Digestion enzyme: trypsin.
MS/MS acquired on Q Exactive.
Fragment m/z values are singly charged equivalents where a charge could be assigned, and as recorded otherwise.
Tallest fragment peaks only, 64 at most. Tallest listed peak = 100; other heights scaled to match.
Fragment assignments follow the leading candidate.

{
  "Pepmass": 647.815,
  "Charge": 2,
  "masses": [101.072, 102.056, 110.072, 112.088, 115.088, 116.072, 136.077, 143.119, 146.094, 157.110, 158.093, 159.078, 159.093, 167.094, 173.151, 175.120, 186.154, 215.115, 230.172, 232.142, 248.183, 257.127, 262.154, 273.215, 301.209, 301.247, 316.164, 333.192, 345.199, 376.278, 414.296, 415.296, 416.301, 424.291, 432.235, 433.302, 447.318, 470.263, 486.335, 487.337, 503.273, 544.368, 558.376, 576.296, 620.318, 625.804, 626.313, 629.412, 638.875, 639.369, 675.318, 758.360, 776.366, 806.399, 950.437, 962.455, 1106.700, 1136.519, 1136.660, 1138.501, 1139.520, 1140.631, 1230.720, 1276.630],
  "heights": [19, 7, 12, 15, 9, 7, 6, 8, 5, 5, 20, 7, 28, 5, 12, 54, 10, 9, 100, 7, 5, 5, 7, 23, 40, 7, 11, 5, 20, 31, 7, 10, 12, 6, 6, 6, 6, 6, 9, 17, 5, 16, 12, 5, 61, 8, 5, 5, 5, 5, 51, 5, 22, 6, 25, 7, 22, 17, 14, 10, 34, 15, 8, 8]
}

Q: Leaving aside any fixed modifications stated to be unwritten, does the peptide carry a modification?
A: Yes, this peptide has a TMT 6/10/11-plex tag on the N-terminus and deamidation on N5.

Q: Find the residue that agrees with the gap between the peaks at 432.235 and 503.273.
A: The spacing comes out at 71.038. That corresponds to alanine (A), residue mass 71.037.

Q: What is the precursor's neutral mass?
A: 1293.615 Da, found by subtracting 1.00728 from the m/z and multiplying the difference by 2.

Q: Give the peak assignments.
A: 175.120 [y1 +R], 232.142 [y2 +G], 333.192 [y3 +T], 620.318 [y5 +TW], 950.437 [y9], 345.199 [b1 +[TMT6plex]-D], 432.235 [b2 +S], 503.273 [b3 +A], 675.318 [b5 +GN[Deamidated]], 776.366 [b6 +T], 962.455 [b7 +W], 157.110 [y1-H2O], 158.093 [y1-NH3], 215.115 [y2-NH3], 316.164 [y3-NH3], 758.360 [b6-H2O], 112.088 [imm. R-NH3], 159.093 [imm. W], 230.172 [intact tag]

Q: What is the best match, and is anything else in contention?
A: [TMT6plex]-DSAGN[Deamidated]TWTGR
How sure: 99%

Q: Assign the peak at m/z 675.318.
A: mz=675.318; ion=b5; description=the first 5 residues (DSAGN), charge 1+

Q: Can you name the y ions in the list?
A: y1, y2, y3, y5 and y9.

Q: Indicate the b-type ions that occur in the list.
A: b1, b2, b3, b5, b6 and b7.

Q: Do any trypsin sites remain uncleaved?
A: No missed sites.